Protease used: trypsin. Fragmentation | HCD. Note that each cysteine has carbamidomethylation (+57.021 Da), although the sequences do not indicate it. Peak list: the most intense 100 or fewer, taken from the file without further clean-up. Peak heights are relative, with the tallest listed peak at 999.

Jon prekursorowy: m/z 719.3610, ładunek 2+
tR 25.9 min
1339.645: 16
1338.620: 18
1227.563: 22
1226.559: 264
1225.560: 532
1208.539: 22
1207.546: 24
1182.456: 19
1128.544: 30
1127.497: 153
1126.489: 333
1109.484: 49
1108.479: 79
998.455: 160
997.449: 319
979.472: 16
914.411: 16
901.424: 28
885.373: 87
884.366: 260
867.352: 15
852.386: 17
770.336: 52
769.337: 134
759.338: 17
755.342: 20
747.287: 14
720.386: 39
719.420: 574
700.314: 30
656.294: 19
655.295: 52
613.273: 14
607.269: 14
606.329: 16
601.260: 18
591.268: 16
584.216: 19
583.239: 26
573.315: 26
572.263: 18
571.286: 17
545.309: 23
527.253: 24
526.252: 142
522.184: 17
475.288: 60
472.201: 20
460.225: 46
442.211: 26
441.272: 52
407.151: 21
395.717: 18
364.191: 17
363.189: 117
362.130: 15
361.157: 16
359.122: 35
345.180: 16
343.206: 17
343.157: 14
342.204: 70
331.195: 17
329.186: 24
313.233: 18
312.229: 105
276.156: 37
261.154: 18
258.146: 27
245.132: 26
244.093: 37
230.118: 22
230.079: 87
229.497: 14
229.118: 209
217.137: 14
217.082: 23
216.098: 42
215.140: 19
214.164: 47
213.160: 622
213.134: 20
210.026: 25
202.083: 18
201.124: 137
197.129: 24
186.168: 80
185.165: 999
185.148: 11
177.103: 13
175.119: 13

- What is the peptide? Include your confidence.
  VIVELDNEYSEK, probability 99%

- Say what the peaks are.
  185.165: a2; 186.168: a2 13C; 201.124: int(VE-CO); 202.083: int(DN-CO); 213.160: b2; 214.164: b2 13C; 216.098: int(NE-CO); 217.082: int(SE); 229.118: int(VE); 230.079: int(DN); 244.093: int(NE); 258.146: y2-H2O; 276.156: y2; 312.229: b3; 313.233: b3 13C; 342.204: int(IVE); 343.206: int(IVE) 13C; 345.180: y3-H2O; 359.122: int(DNE); 363.189: y3; 364.191: y3 13C; 441.272: b4; 472.201: int(ELDN); 522.184: int(DNEY); 526.252: y4; 527.253: y4 13C; 655.295: y5; 656.294: y5 13C; 769.337: y6; 770.336: y6 13C; 884.366: y7; 885.373: y7 13C; 997.449: y8; 998.455: y8 13C; 1108.479: y9-H2O; 1109.484: y9-H2O 13C; 1126.489: y9; 1127.497: y9 13C; 1207.546: y10-H2O; 1208.539: y10-H2O 13C; 1225.560: y10; 1226.559: y10 13C; 1227.563: y10 13C2

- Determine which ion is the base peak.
  m/z 185.165: a2, the first 2 residues (VI), charge 1+, minus CO.